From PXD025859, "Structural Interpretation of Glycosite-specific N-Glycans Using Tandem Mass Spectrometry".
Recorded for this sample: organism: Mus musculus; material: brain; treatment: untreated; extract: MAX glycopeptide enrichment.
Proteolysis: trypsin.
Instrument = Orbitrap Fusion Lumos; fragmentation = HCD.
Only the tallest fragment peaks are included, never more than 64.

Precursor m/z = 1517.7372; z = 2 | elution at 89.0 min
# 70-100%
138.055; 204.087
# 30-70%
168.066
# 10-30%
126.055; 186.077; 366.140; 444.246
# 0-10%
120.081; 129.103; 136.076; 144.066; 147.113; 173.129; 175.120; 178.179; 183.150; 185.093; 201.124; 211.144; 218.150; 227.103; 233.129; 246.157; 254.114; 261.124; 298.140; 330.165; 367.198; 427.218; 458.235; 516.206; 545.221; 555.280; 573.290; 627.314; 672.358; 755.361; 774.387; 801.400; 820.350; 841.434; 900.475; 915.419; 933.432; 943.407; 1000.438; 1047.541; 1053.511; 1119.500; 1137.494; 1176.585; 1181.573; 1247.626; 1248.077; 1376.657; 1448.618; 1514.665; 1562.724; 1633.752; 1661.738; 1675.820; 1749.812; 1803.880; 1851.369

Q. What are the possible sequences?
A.
* SLEPLPSSGTDFGALGEEAEFVEVEPEAK: near certain

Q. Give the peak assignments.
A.
120.081  Imm-F
129.103  y(1)-H2O+
147.113  y(1)+
173.129  a(2)+
201.124  b(2)+
218.150  y(2)+
298.140  internal PEA
330.165  b(3)+
427.218  b(4)+
444.246  y(4)+
545.221  internal PSSGTD
555.280  y(5)-H2O+
573.290  y(5)+
672.358  y(6)+
801.400  y(7)+
900.475  y(8)+
1047.541  y(9)+
1176.585  y(10)+
1247.626  y(11)+
1248.077  y(24)++
1376.657  y(12)+
1562.724  y(14)+
1675.820  y(15)+
1803.880  y(17)+